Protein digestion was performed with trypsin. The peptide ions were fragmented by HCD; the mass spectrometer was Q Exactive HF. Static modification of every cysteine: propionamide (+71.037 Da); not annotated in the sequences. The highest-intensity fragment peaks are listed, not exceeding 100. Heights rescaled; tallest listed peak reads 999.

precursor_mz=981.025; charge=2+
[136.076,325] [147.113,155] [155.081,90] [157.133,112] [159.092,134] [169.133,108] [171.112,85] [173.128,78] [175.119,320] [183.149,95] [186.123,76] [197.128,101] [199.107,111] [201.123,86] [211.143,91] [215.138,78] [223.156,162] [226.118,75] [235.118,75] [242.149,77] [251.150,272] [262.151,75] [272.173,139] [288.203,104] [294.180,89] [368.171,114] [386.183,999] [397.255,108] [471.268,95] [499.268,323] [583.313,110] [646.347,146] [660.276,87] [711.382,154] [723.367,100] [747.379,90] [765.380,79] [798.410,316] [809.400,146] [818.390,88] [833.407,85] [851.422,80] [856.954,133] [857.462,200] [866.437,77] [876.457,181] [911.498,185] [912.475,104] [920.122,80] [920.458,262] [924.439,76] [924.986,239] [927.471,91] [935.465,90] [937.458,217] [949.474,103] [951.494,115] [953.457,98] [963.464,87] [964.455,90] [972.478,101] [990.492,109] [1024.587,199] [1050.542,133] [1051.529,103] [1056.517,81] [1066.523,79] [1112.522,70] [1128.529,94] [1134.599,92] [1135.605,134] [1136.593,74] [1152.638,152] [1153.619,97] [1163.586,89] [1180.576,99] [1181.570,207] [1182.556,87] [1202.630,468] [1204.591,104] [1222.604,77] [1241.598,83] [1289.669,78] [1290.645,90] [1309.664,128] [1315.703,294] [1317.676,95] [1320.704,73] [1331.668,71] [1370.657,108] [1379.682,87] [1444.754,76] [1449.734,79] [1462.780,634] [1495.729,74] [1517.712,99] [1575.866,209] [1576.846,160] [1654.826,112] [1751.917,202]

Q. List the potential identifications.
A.
- TFHIFYQLLSGAGEHLK | 99%

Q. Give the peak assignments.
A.
- 136.08: immonium Y
- 147.11: y1
- 368.17: b3-H2O
- 386.18: b3
- 397.26: y3
- 499.27: b4
- 583.31: y5
- 646.35: b5
- 711.38: y7
- 723.37: y13-NH3(2+)
- 798.41: y8
- 809.40: b6
- 851.42: b15(2+)
- 856.95: y15(2+)
- 857.46: y15(2+) isotope
- 911.50: y9
- 937.46: b7
- 1024.59: y10
- 1050.54: b8
- 1135.61: y11-NH3
- 1152.64: y11
- 1289.67: b11-H2O
- 1290.65: b11-NH3
- 1315.70: y12
- 1444.75: y13-H2O
- 1462.78: y13
- 1575.87: y14